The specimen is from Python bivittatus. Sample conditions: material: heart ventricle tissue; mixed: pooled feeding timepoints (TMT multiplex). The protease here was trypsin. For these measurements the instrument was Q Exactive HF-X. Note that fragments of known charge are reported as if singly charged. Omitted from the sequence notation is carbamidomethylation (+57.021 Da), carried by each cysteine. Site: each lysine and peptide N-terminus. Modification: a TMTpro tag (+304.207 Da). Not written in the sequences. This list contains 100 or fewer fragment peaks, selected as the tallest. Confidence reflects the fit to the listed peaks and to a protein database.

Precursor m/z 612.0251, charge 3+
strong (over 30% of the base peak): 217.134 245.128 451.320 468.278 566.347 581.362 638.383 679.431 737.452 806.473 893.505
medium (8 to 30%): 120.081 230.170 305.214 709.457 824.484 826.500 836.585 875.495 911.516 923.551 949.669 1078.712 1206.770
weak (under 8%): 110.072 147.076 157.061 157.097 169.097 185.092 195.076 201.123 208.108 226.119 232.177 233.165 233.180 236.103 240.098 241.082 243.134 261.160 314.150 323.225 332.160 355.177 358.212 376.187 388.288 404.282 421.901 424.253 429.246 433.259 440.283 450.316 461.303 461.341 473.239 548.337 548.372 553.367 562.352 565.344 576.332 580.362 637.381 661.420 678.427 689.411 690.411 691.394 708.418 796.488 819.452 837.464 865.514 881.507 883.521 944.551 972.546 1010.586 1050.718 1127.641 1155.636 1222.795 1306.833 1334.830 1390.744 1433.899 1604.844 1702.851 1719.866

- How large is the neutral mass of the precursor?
  A neutral mass of 1833.053 Da follows from (m/z − 1.00728) × 3.

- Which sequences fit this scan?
  YLGVSSPFLDK
Match confidence: near certain
Lower-ranked matches: none found

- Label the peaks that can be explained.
  120.08 Imm-F
157.10 internal-GV
185.09 internal-SP
217.13 internal-PF-CO
233.17 internal-FL-CO
245.13 internal-PF
261.16 internal-FL
305.21 whole tag
314.15 internal-SPF-H2O
332.16 internal-SPF
358.21 internal-PFL
376.19 internal-FLD
440.28 a1
451.32 y1
468.28 b1
473.24 internal-PFLD
548.34 y2-H2O
553.37 a2
566.35 y2
581.36 b2
638.38 b3
661.42 y3-H2O
679.43 y3
709.46 a4
737.45 b4
796.49 a5
806.47 b5-H2O
824.48 b5
826.50 y4
883.52 a6
893.51 b6-H2O
911.52 b6
923.55 y5
1010.59 y6
1127.64 a8
1155.64 b8

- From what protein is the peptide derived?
  Carnitine O-palmitoyltransferase 1, muscle isoform (CPT1B, A0A9F2REA5), residues 666 to 676.

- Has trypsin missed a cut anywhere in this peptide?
  There are none.

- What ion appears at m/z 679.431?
  m/z: 679.431 | Ion: y3 | Description: the last 3 residues (LDK), charge 1+

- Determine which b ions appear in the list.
  b1, b2, b3, b4, b5, b6 and b8.